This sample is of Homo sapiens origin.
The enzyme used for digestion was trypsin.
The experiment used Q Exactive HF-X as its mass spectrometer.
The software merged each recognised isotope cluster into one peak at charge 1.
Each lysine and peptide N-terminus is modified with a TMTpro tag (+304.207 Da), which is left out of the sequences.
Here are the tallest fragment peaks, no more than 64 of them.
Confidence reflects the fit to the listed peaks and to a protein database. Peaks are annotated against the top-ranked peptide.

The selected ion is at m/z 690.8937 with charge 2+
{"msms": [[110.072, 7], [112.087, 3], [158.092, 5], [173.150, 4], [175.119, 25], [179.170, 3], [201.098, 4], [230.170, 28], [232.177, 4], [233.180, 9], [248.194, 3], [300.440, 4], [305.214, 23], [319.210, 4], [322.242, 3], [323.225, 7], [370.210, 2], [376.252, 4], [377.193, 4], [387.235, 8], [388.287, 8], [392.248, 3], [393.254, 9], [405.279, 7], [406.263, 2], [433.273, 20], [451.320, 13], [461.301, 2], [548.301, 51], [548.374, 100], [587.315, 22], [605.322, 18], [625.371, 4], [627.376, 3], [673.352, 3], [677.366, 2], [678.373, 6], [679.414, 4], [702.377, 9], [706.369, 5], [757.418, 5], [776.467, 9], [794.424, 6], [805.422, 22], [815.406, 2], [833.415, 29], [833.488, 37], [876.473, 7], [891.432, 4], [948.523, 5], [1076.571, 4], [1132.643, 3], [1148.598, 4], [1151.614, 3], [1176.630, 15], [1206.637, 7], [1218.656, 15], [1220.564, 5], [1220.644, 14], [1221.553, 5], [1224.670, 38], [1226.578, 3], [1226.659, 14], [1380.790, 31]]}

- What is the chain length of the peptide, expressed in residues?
  The peptide is 7 residues long.

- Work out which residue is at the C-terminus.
  It is lysine (K).

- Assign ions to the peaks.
  305.214 → intact tag
405.279 → a1
433.273 → b1
451.320 → y1
548.301 → b2
548.374 → y2
587.315 → b3-H2O
605.322 → b3
679.414 → y3
702.377 → b4
776.467 → y4
805.422 → a5
815.406 → b5-H2O
833.415 → b5
833.488 → y5
948.523 → y6
1380.790 → prec

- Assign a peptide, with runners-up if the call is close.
  QDGPMPK (prob. 0.99)

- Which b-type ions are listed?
  b1, b2, b3, b4 and b5.

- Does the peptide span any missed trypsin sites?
  Missed cleavages: none.